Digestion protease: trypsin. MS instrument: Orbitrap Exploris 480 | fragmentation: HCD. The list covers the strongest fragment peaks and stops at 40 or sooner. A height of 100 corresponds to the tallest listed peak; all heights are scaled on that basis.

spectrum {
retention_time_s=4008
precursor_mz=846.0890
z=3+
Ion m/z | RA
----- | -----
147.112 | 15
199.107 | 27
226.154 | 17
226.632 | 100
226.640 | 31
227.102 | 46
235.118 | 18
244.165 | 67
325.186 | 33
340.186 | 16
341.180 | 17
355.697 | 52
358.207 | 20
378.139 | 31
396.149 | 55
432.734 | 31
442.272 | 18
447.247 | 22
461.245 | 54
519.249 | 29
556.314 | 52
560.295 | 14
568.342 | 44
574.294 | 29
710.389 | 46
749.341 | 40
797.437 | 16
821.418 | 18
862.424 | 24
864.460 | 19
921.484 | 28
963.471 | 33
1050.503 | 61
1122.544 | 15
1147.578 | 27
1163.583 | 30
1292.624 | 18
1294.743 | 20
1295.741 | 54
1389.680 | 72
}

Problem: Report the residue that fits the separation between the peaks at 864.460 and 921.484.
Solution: The match is glycine (G): gap 57.024, residue mass 57.021.

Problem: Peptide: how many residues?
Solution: Number of residues: 23.

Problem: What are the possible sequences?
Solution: {"[+304.2071]-HGGPGPGGPEPELSTITEGSEAR": 0.99}

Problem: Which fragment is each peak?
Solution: internal-PE-CO 199.107; internal-PE 227.102; internal-PEL 340.186; b5++ 355.697; b7++ 432.734; b1+ 442.272; b8++ 461.245; y5+ 519.249; b3+ 556.314; b10++ 574.294; b5+ 710.389; y7+ 749.341; y8+ 862.424; b7+ 864.460; b8+ 921.484; y9+ 963.471; y10+ 1050.503; b10+ 1147.578; y11+ 1163.583; y12+ 1292.624; y13+ 1389.680